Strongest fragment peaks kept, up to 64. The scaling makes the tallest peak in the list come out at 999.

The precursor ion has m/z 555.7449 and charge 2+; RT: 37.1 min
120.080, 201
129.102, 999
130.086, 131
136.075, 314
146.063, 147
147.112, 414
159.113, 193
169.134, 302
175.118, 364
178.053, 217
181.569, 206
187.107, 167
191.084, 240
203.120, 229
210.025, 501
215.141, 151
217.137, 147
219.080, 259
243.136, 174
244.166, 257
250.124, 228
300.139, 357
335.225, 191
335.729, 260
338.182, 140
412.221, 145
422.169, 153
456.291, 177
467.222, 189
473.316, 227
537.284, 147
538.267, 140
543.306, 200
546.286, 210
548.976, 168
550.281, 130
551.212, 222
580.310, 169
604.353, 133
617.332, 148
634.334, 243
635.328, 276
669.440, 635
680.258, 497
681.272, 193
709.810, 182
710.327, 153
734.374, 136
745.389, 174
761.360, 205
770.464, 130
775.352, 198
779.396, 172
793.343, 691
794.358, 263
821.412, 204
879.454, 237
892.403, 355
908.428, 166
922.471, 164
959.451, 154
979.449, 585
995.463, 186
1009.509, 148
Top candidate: MSVIEEGDCK
Reliability: 99%
Explained intensity: 33%
Bond coverage: 8 of 9
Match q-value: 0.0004
Protein's organism: Homo sapiens
Observed mass: 1109.475 Da
Order not fixed by the main ion series: G7-D8
Peak annotations: 129.102 y1-18, 130.086 y1-17, 147.112 y1, 191.084 a2, 219.080 b2, 250.124 y2, 300.139 b3-18, 422.169 y4, 551.212 y5, 680.258 y6, 793.343 y7, 892.403 y8, 979.449 y9

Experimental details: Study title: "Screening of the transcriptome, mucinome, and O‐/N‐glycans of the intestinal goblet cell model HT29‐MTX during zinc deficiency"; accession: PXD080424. The origin of the sample is Homo sapiens. Peptides were generated by digestion with trypsin. Fragmentation was carried out by HCD, with Orbitrap Eclipse as the instrument.